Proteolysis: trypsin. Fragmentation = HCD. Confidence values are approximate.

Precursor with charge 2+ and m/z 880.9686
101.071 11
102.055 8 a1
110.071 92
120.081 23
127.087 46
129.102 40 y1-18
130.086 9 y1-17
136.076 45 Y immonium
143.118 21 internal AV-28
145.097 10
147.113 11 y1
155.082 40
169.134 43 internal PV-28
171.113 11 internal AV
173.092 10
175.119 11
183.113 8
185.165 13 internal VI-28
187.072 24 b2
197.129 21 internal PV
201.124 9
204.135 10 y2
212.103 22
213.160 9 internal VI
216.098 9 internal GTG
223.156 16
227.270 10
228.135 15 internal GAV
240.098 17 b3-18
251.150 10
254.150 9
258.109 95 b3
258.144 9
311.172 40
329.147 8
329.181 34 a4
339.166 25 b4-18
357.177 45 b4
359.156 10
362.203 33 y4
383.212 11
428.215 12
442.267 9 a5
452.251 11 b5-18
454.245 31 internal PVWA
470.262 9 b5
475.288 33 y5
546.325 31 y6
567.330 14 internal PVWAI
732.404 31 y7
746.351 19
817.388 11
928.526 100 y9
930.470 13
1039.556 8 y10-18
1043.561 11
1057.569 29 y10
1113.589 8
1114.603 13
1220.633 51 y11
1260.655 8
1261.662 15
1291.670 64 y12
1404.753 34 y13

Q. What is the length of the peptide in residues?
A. Residue count: 17.

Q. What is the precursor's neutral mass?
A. Applying (m/z − 1.00728) × 2 yields 1759.923 Da.

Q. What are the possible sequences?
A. {"EGAVIAYEPVWAIGTGK": 0.99}

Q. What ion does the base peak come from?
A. The ion observed at m/z 928.526 is y9. It represents the last 9 residues (PVWAIGTGK), charge 1+.